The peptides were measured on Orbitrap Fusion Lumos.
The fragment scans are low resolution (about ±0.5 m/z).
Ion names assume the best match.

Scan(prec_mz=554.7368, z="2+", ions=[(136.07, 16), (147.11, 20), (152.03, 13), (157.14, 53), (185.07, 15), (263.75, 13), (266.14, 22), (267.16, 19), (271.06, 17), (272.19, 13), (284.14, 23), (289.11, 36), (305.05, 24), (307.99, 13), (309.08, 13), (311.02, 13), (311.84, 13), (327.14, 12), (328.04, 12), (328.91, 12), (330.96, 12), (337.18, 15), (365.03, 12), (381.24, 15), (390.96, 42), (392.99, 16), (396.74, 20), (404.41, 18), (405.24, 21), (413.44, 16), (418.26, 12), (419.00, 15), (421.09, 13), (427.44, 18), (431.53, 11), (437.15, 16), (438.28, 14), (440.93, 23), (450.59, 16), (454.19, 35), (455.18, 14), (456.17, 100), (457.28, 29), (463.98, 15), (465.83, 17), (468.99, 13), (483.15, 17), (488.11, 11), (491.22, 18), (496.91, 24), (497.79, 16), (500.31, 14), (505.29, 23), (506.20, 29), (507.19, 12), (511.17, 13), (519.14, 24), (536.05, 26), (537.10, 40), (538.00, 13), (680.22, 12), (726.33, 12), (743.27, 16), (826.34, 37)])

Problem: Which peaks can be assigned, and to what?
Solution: y1 +K at 147.11 | y2 +H at 284.14 | y4 +TD at 500.31 | y6 +NE at 743.27 | b2 +AL at 185.07 | y2-H2O at 266.14 | y7-H3PO4 at 826.34 | b5-H3PO4 at 511.17 | a2 at 157.14

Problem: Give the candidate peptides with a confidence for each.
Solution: ALT(ph)NETDHK (98%)

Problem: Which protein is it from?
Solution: Kinesin-like protein KIF13A (Kif13a, Q9EQW7), residues 1715 to 1723.

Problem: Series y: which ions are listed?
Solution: y1, y2, y4 and y6.

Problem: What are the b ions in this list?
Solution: b2.

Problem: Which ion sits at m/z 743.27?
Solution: Peak at m/z 743.27, assigned y6: the last 6 residues (NETDHK), charge 1+.